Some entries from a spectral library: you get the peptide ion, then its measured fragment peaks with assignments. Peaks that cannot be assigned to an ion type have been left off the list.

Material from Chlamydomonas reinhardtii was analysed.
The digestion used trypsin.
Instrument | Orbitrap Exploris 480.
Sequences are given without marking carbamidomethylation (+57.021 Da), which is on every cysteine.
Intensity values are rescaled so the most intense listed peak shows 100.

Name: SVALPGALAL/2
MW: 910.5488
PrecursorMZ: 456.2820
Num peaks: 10
159.113 100 a2
185.129 15 y2-18
187.108 60 b2
203.139 50 y2
258.145 81 b3
371.230 14 b4
541.335 52 y6
578.330 33 b7-18
596.341 61 b7
709.427 17 b8
Match confidence: confident